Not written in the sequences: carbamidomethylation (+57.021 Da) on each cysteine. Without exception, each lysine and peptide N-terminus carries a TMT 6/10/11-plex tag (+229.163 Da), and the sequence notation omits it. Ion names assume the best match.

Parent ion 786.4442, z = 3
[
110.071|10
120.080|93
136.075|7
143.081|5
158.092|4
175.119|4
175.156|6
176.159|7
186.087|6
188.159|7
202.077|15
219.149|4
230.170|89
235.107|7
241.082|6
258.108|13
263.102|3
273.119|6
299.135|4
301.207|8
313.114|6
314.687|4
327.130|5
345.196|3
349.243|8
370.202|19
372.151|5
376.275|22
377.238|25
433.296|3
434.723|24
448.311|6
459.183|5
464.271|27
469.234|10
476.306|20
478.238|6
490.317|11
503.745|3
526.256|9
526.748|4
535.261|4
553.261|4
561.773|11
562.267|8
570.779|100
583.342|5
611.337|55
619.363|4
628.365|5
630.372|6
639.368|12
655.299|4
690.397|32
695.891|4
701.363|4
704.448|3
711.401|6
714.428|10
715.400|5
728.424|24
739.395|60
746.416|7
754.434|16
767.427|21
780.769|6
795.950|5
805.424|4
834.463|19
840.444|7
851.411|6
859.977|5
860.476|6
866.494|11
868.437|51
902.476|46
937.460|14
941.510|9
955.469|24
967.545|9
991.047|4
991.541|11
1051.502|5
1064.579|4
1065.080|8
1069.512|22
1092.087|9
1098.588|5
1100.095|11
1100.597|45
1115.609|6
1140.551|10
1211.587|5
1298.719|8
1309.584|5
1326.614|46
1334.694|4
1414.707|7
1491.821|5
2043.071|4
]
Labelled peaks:
120.080 → imm. F
136.075 → imm. Y
230.170 → intact tag
349.243 → a1+
376.275 → y1+
377.238 → b1+
448.311 → a2+
476.306 → b2+
490.317 → y2+
619.363 → y3+
630.372 → y7++
639.368 → b3+
690.397 → y4+
695.891 → y8++
728.424 → b8++
746.416 → y9++
767.427 → b4+
780.769 → prec-NH3+++
795.950 → y10++
805.424 → y5+
834.463 → b10++
859.977 → y11++
860.476 → y11++ isotope
866.494 → b5+
902.476 → y6+
941.510 → y12++
967.545 → b6+
991.047 → y13++
1098.588 → b7+
1491.821 → y9+
Peptide: FVYQVTMKPDAENK (99%)
Mods: only the fixed ones
Elemental formula: C99[13C]12H176N21[15N]3O29S
Theoretical neutral mass: 2356.3069 Da
Explained intensity: 38%
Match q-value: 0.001

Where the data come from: The origin of the sample is Chryseobacterium sp. P567. Recorded for this sample: strain: WX1; material: cells; time: 24 h; medium: doxycycline degradation medium. Enzyme used for proteolysis: trypsin. Spectra were recorded on Orbitrap Exploris 480 using HCD fragmentation.